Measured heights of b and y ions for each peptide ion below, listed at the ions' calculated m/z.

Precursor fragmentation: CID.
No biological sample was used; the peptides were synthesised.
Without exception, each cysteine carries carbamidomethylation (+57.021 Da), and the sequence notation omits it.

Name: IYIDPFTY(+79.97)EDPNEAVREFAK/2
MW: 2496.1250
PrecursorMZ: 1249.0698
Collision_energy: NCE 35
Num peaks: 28
505.266 1 b4
650.362 3 y5
749.430 5 y6
820.468 5 y7
824.356 1 y13^2
850.435 2 b7
948.414 32 y15^2
949.510 4 y8
996.941 100 y16^2
1002.443 1 b16^2
1054.454 7 y17^2
1063.553 1 y9
1093.464 4 b8
1110.996 6 y18^2
1140.498 1 b18^2
1160.606 78 y10
1176.017 2 b19^2
1192.528 1 y19^2
1222.507 3 b9
1275.633 4 y11
1337.534 18 b10
1404.675 4 y12
1647.705 3 y13
1677.672 1 b13
1748.753 3 y14
1847.778 2 b15
1895.821 1 y15
1992.874 3 y16

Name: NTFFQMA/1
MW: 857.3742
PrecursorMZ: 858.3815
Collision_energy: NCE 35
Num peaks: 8
349.154 6 y3
363.166 10 b3
496.222 10 y4
510.235 12 b4
638.293 34 b5
643.291 10 y5
744.339 5 y6
769.334 100 b6

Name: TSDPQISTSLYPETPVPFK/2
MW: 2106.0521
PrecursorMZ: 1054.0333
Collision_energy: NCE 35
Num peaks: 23
391.234 10 y3
529.225 2 b5
587.355 7 y5
642.309 15 b6
688.403 6 y6
729.341 5 b7
817.445 1 y7
830.389 5 b8
902.480 13 y16^2
914.498 100 y8
917.421 5 b9
959.993 4 y17^2
1030.505 16 b10
1077.562 43 y9
1190.646 12 y10
1193.568 48 b11
1277.678 16 y11
1378.725 12 y12
1419.664 2 b13
1465.757 32 y13
1520.712 4 b14
1578.841 5 y14
1716.833 7 b16